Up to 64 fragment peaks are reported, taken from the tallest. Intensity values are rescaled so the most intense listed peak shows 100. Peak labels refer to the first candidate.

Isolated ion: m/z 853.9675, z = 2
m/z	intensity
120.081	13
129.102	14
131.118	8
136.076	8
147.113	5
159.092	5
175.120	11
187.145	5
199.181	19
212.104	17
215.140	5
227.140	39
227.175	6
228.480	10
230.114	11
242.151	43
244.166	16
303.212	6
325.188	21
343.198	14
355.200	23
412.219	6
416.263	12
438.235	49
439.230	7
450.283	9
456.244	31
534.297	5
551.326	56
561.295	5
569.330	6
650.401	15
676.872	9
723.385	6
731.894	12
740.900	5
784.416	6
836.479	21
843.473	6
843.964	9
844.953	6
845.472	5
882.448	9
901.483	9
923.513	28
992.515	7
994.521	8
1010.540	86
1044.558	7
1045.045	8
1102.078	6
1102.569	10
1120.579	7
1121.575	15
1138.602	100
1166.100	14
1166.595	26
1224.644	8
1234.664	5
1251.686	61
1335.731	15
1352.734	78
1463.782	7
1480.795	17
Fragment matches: y9 at 1138.602 | y8 at 1010.540 | y11 at 1352.734 | y10 at 1251.686 | y4 at 551.326 | b4-H2O at 438.235 | int(LQ) at 242.151 | b2 at 227.140 | b4 at 456.244 | y7 at 923.513 | b3 at 355.200 | int(LQT-H2O) at 325.188 | y6 at 836.479 | y12 at 1480.795 | int(QT-H2O) at 212.104 | y9-NH3 at 1121.575 | y5 at 650.401 | int(LQT) at 343.198 | y1-H2O at 129.102 | immonium F at 120.081 | y12-H2O^2 at 731.894 | int(QT) at 230.114 | y3 at 450.283 | y11^2 at 676.872 | b5 at 569.330 | y2 at 303.212 | prec-H2O^2 at 844.953 | b7 at 784.416 | y12^2 at 740.900 | y1 at 147.113 | y9-NH3^2 at 561.295 | immonium W at 159.092 | y10-NH3 at 1234.664 | int(TL) at 215.140 | int(TL-CO) at 187.145
Rank 1: [+42.0106]-ALQTLQSSWVTFRK (confidence 99%)
Modified residues: acetylation on the N-terminus; Calculated mass: 1705.9152 Da; Precursor mass error: +3.1 ppm; Matched intensity: 75%; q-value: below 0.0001; Protein match: Phosphatidate cytidylyltransferase, mitochondrial (TAMM41, Q96BW9); Protein positions: 2-15; Taxon: Homo sapiens; Measured neutral mass: 1705.920 Da; Stretches of unproven order: A1-L2

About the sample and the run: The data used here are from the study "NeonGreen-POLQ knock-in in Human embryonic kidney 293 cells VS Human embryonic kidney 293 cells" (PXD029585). Species: Homo sapiens. Proteins were digested with trypsin. Instrument: Orbitrap Exploris 480 (fragmentation by HCD).